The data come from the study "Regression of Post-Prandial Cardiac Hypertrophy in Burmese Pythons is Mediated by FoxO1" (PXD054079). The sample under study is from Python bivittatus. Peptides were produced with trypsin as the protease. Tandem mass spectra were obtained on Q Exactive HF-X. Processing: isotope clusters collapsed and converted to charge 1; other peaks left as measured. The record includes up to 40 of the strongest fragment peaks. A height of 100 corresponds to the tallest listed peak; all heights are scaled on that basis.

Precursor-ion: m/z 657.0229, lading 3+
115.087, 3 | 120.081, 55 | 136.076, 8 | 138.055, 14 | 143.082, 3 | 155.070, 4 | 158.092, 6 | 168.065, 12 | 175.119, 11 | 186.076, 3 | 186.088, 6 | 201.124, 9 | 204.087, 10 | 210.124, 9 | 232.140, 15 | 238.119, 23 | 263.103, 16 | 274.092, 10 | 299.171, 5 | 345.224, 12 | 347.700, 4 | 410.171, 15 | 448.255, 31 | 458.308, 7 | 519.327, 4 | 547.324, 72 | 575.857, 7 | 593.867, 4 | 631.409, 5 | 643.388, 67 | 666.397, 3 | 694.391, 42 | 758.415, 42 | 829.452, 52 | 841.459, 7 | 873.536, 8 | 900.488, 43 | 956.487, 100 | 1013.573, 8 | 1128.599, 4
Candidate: (tmtpro)-LEESHLDFDQK(tmtpro) (low, 40%)
Observed mass: 1968.047 Da
What each peak is: y5 at 956.487; imm. F at 120.081; b5 at 900.488; b6 at 1013.573; y4 at 841.459; b7 at 1128.599; y3++ at 347.700